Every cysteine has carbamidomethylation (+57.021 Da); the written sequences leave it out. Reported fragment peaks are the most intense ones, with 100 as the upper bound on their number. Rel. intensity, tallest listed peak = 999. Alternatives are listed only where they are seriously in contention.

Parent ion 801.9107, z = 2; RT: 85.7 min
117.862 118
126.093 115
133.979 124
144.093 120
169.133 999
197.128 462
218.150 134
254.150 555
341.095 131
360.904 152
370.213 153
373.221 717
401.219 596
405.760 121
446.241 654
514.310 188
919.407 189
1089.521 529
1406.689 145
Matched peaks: 169.133 is a_2, 197.128 is b_2, 218.150 is y_2, 254.150 is b_3, 373.221 is a_4, 401.219 is b_4, 446.241 is y_4, 514.310 is b_5, 919.407 is y_9, 1089.521 is y_11, 1406.689 is y_14
Best candidate: PVGFIGLGNMGNPMAK
Confidence in the match: 90%
Mods: none
Molecular formula: C71H115N19O19S2
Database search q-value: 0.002
Protein match: 3-hydroxyisobutyrate dehydrogenase, mitochondrial (Hibadh, Q99L13)
Location: 40-55
Order taken from the database: P1-V2, G6-L7, G8-N12, P13-M14, A15-K16

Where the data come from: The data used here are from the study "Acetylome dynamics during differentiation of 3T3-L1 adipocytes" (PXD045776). The sample material stems from Mus musculus. Experimental condition: strain: 3T3-L1; material: differentiating adipocyte cells; extract: acetyl-lysine peptide immunoaffinity enrichment. Protein cleavage by trypsin. Analysis was carried out on Q Exactive HF.